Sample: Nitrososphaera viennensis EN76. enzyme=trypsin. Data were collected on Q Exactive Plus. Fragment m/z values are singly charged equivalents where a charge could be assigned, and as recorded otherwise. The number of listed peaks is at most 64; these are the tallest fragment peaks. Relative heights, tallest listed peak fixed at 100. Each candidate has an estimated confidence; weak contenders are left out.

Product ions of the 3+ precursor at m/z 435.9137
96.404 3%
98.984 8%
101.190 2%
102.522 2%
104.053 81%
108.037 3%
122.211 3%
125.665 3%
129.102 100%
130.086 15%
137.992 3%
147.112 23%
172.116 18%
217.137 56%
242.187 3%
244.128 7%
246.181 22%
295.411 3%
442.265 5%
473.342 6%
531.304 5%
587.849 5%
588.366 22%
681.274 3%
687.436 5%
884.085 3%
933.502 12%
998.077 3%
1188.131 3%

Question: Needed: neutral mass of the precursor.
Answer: A neutral mass of 1304.719 Da follows from (m/z − 1.00728) × 3.

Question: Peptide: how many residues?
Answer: Residue count: 11.

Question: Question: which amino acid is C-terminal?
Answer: Lysine (K).

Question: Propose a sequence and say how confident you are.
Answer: MLKDMVDKVVK
Probability correct: 99%
Close rivals: nothing close

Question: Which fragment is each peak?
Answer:
  104.05 imm M
  129.10 y1-18
  130.09 y1-17
  147.11 y1
  217.14 a2
  242.19 LK internal
  244.13 KD internal
  246.18 y2
  442.27 VDKV internal
  473.34 y4
  531.30 y9^2
  587.85 y10^2
  588.37 y5
  687.44 y6
  933.50 y8

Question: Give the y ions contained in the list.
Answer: y1, y2, y4, y5, y6, y8, y9 and y10.